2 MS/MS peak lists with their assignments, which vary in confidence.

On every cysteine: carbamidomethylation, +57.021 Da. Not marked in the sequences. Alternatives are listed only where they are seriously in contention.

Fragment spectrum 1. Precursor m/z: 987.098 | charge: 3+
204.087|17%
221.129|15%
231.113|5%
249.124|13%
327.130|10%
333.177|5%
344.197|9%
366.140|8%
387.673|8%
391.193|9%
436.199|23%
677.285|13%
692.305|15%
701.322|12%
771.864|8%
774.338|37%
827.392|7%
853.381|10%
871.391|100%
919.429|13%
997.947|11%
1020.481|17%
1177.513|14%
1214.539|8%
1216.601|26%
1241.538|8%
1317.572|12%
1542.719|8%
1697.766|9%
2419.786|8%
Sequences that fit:
1. FTIDSDAVSASS[Phospho]PEKESQQPPGGGDTDR at M+1, 0.55
2. FTIDSDAVS[Phospho]ASSPEKESQQPPGGGDTDR at M+1, 0.15
3. FTIDSDAVSAS[Phospho]SPEKESQQPPGGGDTDR at M+1, 0.10
4. FTIDS[Phospho]DAVSASSPEKESQQPPGGGDTDR at M+1, 0.10
Too few site-determining ions to place the modification firmly.
Fragment matches (best match): 221.129 is a2, 231.113 is b2-H2O, 249.124 is b2, 344.197 is b3-H2O, 387.673 is y8^2+, 391.193 is y3, 436.199 is y9^2+, 677.285 is y7, 774.338 is y8, 853.381 is y9-H2O, 871.391 is y9, 1214.539 is y12, 1697.766 is y16

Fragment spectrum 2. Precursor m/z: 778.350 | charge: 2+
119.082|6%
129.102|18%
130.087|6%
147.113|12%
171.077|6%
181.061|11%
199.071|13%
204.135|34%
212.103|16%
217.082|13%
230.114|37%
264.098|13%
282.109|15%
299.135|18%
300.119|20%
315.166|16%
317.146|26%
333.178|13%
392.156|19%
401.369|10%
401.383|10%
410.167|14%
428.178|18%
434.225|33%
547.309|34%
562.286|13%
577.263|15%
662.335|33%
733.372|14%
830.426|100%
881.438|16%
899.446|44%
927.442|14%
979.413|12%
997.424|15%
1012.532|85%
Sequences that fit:
1. ESTQLS[Phospho]PADLTEGK, 0.99
Theoretical neutral mass: 1554.6814 Da | Matched intensity: 80% | Residues the ladder does not order: E1-S2, T3-L5
Fragment matches: 129.102 is y1-H2O, 130.087 is y1-NH3, 147.113 is y1, 199.071 is b2-H2O, 204.135 is y2, 212.103 is internal TQ-H2O, 217.082 is b2, 230.114 is internal TQ, 299.135 is internal STQ-H2O, 300.119 is b3-H2O, 315.166 is y3-H2O, 317.146 is internal STQ, 333.178 is y3, 428.178 is b4-H2O, 434.225 is y4, 547.309 is y5, 662.335 is y6, 733.372 is y7, 830.426 is y8, 899.446 is y9-H3PO4, 979.413 is y9-H2O, 997.424 is y9, 1012.532 is y10-H3PO4

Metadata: Sample species: Homo sapiens. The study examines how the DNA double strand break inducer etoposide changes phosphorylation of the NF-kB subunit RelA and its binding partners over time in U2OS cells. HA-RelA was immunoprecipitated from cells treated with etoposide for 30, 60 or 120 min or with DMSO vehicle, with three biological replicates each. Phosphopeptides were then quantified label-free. Sample conditions: strain: U2OS; material: cells; genotype: stable HA-RelA expression; treatment: etoposide; dose: 50 µM; time: 60 min; medium: DMEM with 10% FBS; extract: anti-HA RelA immunoprecipitation, TiO2 phosphopeptide enrichment. The enzyme used for digestion was trypsin. Instrument = Q Exactive HF; fragmentation = HCD.